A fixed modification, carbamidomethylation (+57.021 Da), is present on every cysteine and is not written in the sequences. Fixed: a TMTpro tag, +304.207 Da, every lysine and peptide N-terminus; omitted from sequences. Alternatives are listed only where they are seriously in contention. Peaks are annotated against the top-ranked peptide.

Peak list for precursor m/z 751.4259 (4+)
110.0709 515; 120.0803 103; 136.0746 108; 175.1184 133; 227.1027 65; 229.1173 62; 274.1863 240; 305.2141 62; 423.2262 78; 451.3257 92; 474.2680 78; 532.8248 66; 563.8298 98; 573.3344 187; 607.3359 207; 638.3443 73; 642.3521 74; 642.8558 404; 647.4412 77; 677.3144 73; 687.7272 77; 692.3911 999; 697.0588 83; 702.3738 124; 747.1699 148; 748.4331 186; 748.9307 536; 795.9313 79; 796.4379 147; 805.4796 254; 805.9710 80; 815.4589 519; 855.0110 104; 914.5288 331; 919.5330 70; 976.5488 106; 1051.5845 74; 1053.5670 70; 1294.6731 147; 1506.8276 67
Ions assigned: 110.0709 (imm H), 175.1184 (y1), 229.1173 (VE internal), 274.1863 (y2), 305.2141 (cleaved tag), 474.2680 (y4), 563.8298 (b4++), 573.3344 (y5), 607.3359 (b5++), 642.8558 (b6++), 692.3911 (b7++), 697.0588 (b13+++), 702.3738 (y6), 747.1699 (precursor-NH3++++), 748.9307 (b8++), 805.4796 (b9++), 815.4589 (y7), 855.0110 (b10++), 914.5288 (y8), 919.5330 (b11++), 976.5488 (b12++), 1051.5845 (y9), 1294.6731 (y11), 1506.8276 (y13)
First choice: KEEMSAVLLVENHVLEVAEVR 0.99
Calculated mass: 3001.6767 Da | Precursor mass error: -0.7 ppm | Share of listed intensity explained: 79% | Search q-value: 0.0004 | From protein: Spectrin beta chain, non-erythrocytic 4 (SPTBN4, Q9H254) | Protein positions: 980-1000 | Measured neutral mass: 3001.674 Da

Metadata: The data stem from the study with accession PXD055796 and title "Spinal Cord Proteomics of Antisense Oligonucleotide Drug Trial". Taxonomy: Homo sapiens. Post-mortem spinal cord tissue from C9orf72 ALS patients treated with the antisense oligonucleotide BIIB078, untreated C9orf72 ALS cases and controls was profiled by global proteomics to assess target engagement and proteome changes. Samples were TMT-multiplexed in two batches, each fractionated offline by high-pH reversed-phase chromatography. Sample details: run type: fraction series; material: spinal cord tissue; extract: high-pH reversed-phase peptide fraction; fraction: 86. Digestion protease: trypsin. These are HCD spectra acquired on Orbitrap Astral.